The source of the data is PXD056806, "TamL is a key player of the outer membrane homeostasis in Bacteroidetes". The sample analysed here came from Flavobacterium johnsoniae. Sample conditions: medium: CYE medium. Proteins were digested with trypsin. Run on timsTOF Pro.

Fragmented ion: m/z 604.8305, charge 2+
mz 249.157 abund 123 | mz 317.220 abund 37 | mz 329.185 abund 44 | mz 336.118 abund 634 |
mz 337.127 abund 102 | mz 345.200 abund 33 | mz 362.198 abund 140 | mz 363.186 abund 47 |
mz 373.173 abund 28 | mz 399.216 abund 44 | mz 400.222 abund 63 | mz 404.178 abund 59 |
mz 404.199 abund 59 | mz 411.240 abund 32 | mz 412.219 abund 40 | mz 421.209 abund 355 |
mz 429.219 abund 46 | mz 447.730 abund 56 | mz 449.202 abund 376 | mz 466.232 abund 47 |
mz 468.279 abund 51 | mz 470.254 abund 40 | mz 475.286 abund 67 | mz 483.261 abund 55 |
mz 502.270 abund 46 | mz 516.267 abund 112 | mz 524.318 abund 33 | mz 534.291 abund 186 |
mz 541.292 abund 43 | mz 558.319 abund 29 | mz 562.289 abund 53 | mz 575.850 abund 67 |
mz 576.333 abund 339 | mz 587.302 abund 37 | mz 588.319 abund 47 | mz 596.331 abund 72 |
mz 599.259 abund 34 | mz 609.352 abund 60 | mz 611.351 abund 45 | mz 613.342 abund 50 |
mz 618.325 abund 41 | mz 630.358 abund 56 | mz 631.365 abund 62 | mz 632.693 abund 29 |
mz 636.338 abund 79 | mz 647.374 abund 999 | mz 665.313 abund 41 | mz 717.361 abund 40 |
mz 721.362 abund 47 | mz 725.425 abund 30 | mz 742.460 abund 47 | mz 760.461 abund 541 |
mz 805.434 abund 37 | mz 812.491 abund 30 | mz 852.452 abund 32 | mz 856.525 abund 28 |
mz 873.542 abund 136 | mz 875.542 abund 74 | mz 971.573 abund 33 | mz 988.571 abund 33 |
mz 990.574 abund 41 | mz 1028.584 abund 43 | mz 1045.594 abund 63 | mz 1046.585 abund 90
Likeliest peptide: YGDLIATINTK
Posterior probability: 99%
Theoretical neutral mass: 1207.6449 Da | Mass error: +1.3 ppm | Protein: TonB-linked outer membrane protein, SusC/RagA family (SAMN05444388_10228, A0A1M5IBV6) | Protein positions: 503-513 | Neutral mass: 1207.646 Da | Order not fixed by the main ion series: N9-K11
Fragment matches: 329.185 = int. TIN, 336.118 = b3, 362.198 = y3, 400.222 = int. ATIN, 421.209 = a4, 449.202 = b4, 475.286 = y4, 534.291 = a5, 558.319 = y5-H2O, 562.289 = b5, 576.333 = y5, 630.358 = y6-NH3, 647.374 = y6, 742.460 = y7-H2O, 760.461 = y7, 856.525 = y8-NH3, 873.542 = y8, 988.571 = y9, 1045.594 = y10